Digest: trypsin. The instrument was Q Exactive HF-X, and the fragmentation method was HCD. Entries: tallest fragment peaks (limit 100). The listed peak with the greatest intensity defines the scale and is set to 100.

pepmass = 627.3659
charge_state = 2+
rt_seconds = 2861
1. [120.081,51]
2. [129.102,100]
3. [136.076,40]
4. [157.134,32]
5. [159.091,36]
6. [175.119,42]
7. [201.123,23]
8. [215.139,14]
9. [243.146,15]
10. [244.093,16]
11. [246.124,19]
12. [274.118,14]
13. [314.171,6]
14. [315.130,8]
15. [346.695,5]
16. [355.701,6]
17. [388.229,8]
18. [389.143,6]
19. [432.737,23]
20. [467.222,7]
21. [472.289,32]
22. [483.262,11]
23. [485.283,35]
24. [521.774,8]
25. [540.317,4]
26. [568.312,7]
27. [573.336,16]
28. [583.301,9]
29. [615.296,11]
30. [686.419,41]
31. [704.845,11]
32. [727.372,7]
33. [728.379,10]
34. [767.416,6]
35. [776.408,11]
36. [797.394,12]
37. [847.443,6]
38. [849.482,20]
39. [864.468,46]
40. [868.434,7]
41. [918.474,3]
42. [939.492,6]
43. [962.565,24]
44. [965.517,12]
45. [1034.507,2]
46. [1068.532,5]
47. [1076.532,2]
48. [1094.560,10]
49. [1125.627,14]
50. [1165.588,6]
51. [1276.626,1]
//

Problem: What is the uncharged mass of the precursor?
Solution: The calculation (m/z − 1.00728) × 2 returns 1252.717 Da.

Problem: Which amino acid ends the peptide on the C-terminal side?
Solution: R, that is, arginine.

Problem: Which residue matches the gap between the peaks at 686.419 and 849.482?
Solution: The peaks are 163.063 apart, matching tyrosine (Y) with residue mass 163.063.

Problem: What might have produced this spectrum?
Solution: KYLYPTTLVR (99%)

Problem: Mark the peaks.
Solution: 136.076 imm(Y), 175.119 y1, 540.317 a4, 568.312 b4, 686.419 y6, 849.482 y7, 962.565 y8, 1125.627 y9

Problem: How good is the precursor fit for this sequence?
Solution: -0.6 ppm, based on a calculated m/z of 627.3663.

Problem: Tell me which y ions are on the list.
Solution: y1, y6, y7, y8 and y9.

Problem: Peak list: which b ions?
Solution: b4.